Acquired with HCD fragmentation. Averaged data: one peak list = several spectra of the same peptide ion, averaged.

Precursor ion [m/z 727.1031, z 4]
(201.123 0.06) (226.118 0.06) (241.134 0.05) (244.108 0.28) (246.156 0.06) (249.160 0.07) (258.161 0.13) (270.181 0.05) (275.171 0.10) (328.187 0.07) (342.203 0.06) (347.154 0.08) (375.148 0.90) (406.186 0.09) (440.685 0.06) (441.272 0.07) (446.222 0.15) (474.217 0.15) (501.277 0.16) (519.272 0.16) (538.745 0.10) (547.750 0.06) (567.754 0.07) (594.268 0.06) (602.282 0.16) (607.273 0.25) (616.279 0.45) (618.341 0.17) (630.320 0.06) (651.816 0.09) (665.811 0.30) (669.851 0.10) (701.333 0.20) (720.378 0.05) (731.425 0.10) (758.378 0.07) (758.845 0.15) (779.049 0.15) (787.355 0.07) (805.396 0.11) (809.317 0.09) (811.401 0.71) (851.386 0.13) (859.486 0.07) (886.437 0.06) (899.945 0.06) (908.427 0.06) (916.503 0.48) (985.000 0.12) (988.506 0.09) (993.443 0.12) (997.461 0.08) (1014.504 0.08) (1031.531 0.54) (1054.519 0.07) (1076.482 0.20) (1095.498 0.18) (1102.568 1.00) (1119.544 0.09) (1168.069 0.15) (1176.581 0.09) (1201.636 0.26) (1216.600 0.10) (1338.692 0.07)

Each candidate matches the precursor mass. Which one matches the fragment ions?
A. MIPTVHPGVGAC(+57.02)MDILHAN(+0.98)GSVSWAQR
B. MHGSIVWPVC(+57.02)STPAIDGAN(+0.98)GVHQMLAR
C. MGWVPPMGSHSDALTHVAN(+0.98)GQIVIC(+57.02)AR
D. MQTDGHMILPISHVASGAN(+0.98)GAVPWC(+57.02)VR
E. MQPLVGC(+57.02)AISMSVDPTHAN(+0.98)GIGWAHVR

Answer C: MGWVPPMGSHSDALTHVAN(+0.98)GQIVIC(+57.02)AR. The number of matched b and y ions is 4 for A, 5 for B, 20 for C, 2 for D and 1 for E.

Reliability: firm, 99%
Peak assignments: y2 = 246.156; y3 = 406.186; y4 = 519.272; y5 = 618.341; y6 = 731.425; y7 = 859.486; y8 = 916.503; y9 = 1031.531; y10 = 1102.568; y11 = 1201.636; y12 = 1338.692; y12 2+ = 669.851; y13 2+ = 720.378; y21 2+ = 1119.544; y22 2+ = 1168.069; y22 3+ = 779.049; y23 2+ = 1216.600; y23 3+ = 811.401; b3 = 375.148; b4 = 474.217; y9-NH3 = 1014.504; a3 = 347.154; a4 = 446.222; int GW = 244.108; int PPMGSH = 607.273